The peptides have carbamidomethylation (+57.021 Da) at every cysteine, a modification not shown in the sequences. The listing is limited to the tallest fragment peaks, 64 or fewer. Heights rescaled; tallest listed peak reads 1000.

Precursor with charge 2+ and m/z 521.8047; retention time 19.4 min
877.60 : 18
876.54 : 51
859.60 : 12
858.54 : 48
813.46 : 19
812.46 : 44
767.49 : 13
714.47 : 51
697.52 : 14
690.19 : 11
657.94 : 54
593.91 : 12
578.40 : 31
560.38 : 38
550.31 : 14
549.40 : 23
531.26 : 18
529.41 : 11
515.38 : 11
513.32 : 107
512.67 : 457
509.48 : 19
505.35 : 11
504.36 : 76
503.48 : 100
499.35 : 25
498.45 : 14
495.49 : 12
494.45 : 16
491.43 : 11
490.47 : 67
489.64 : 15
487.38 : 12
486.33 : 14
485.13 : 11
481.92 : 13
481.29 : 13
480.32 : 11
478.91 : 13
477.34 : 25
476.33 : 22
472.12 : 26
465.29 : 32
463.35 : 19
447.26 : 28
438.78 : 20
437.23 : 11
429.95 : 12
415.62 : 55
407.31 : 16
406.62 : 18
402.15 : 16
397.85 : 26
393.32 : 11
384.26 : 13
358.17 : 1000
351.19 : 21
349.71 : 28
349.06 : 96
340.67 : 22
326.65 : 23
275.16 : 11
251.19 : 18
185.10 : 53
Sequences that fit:
#1 VIDHLNR[Label:13C(6)15N(4)]R[Label:13C(6)15N(4)] 99%
Monoisotopic mass: 1041.5946 Da | Share of listed intensity explained: 51% | Bonds covered: 3 of 7 | Protein's organism: Staphylococcus aureus | Precursor neutral mass: 1041.595 Da
Peak identities:
358.17: y5^2+
512.67: p-18^2+
858.54: b7
812.46: y6-18
351.19: y2
859.60: b7 13C

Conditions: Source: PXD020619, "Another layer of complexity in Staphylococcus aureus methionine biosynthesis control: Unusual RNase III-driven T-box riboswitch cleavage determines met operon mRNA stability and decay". The sample under study is from Staphylococcus aureus subsp. aureus str. Newman. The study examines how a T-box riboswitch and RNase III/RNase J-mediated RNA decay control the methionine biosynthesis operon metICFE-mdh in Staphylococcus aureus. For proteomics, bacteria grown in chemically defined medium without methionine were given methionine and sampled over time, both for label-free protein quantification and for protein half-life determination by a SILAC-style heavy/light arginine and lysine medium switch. The protease here was trypsin. Fragmentation type: CID. Fragments were measured at unit resolution, so match them within 0.5 m/z.